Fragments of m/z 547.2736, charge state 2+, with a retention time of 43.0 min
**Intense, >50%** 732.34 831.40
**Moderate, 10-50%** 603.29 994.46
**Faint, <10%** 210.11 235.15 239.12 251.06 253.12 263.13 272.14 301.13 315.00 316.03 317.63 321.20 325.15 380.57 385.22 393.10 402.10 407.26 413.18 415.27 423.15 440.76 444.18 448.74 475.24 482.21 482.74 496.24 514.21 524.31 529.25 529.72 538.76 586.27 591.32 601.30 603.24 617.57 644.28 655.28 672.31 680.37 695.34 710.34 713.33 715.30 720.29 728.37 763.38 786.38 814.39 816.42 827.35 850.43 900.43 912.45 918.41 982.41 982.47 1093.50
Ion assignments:
internal WN 301.13
internal EGAW 444.18
y3 475.24
y4-NH3 529.25
parent-NH3++ 538.76
y5-NH3 586.27
b6-H2O 601.30
y5 603.29
y6-NH3 715.30
y6 732.34
y7 831.40
y8 994.46
Assignment: VYVEGAWNR
Match confidence: 99%
Formula: C50H72N14O14
Monoisotopic mass: 1092.5352 Da
Mass error: -2.4 ppm
From protein: Protease 7 (ompT, P09169)
Location: 267-275
Protein's organism: Escherichia coli

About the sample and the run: The sample originates from Escherichia coli. Conditions of this sample: run type: fraction series; extract: tryptic digest, SCX StageTip fractionation; fraction: SCX fraction 1. enzyme=trypsin. Spectra from timsTOF Pro.